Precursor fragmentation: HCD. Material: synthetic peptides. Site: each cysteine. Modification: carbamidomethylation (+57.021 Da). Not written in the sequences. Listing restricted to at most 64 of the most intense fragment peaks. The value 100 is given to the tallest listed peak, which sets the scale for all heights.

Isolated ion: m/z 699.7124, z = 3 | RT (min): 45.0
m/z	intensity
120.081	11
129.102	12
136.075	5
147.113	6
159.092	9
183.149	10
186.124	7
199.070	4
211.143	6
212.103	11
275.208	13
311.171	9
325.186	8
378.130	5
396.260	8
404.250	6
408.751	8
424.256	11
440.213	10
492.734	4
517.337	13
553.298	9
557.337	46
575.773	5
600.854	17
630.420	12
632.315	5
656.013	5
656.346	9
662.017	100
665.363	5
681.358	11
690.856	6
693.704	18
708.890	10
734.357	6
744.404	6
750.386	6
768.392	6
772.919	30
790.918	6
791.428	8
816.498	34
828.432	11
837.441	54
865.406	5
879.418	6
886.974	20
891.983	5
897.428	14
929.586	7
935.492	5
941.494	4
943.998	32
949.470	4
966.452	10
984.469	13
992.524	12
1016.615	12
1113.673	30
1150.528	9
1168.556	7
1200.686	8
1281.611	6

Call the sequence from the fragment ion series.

Given a precursor m/z of 699.7124 and a charge of 3+, the neutral mass equals 2096.115 Da.

Take water plus a proton (19.018) as the start and read the y series from the C-terminus:
y1 147.113: +128.095 = K
y2 275.208: +128.095 = K
y3 404.250: +129.042 = E
y4 517.337: +113.087 = L/I
y5 630.420: +113.083 = L/I
y6 816.498: +186.078 = W
y7 929.586: +113.088 = L/I
y8 1016.615: +87.029 = S
y9 1113.673: +97.058 = P
y10 1200.686: +87.013 = S
Gap between the last y ion and the whole peptide (MH+): 896.44 = unidentified residues

b-ion series, N-terminus onward, starting at 1.007 (a proton):
b2 211.143: +210.136 = possibly L/I + P (order not shown)
b3 325.186: +114.043 = N
b4 424.256: +99.070 = V
b5 553.298: +129.042 = E
b 681.358: +128.060 = possibly Q, or A + G (order not shown)
b 768.392: +87.034 = S
b 897.428: +129.036 = E
b 984.469: +87.041 = S
b 1168.556: +184.087 = possibly P + S (order not shown)

Sequence with mass gaps: [210.136 Da]NVE[128.060 Da]SESPSLWLLEKK. L = Leu or Ile.

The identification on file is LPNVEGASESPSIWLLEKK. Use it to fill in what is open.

210.136 = LP (calculated 210.137)
128.060 = GA (calculated 128.059)
The whole peptide comes to 2096.115 Da, against 2096.115 measured.

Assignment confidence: high, 99%
Peak assignments: y1 147.113; y2 275.208; y3 404.250; y4 517.337; y5 630.420; y6 816.498; y6 2+ 408.751; y7 929.586; y8 1016.615; y9 1113.673; y9 2+ 557.337; y10 1200.686; y10 2+ 600.854; y12 2+ 708.890; y13 2+ 744.404; y14 2+ 772.919; y15 2+ 837.441; y16 2+ 886.974; y17 2+ 943.998; y18 2+ 992.524; y18 3+ 662.017; b2 211.143; b3 325.186; b4 424.256; b5 553.298; b7 681.358; b8 768.392; b9 897.428; b10 984.469; b12 1168.556; y1-H2O 129.102; y15-H2O 2+ 828.432; y17-NH3 2+ 935.492; b8-H2O 750.386; b9-H2O 879.418; b10-H2O 966.452; b12-H2O 1150.528; a2 183.149; a4 396.260; parent-H2O 3+ 693.704; internal-PN 212.103; internal-PNV 311.171; internal-PNVE 440.213; Imm-W 159.092